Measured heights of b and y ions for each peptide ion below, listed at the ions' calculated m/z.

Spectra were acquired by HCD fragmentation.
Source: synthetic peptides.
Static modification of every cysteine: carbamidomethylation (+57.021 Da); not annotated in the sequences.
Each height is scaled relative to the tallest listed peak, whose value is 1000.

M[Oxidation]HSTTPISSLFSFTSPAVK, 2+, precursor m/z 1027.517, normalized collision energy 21
  285.102 (450) b2
  372.134 (120) b3
  414.271 (260) y4
  473.181 (80) b4
  501.303 (90) y5
  574.229 (560) b5
  602.351 (80) y6
  784.366 (90) b7
  836.451 (150) y8
  953.999 (150) y18^2
  954.464 (200) b18^2
  1071.514 (70) b10
  1218.582 (100) b11
  1270.668 (240) y12
  1480.805 (1000) y14
  1581.852 (240) y15
  1640.762 (180) b15
  1682.900 (210) y16
  1769.932 (450) y17

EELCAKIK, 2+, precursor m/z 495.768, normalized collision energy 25
  147.113 (410) y1
  259.092 (520) b2
  260.197 (220) y2
  310.183 (80) y5^2
  366.725 (580) y6^2
  372.177 (60) b3
  388.292 (210) y3
  431.247 (220) y7^2
  459.329 (420) y4
  532.207 (30) b4
  603.244 (40) b5
  619.360 (740) y5
  731.339 (40) b6
  732.444 (1000) y6
  844.423 (180) b7
  861.486 (40) y7

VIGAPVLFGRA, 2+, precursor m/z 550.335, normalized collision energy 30
  213.160 (260) b2
  270.181 (450) b3
  303.178 (30) y3
  341.218 (120) b4
  380.229 (200) y7^2
  415.748 (20) y8^2
  438.271 (20) b5
  450.246 (60) y4
  500.801 (10) y10^2
  563.330 (100) y5
  662.398 (40) y6
  759.451 (1000) y7
  797.492 (10) b8
  830.488 (40) y8
  887.510 (970) y9
  1000.594 (40) y10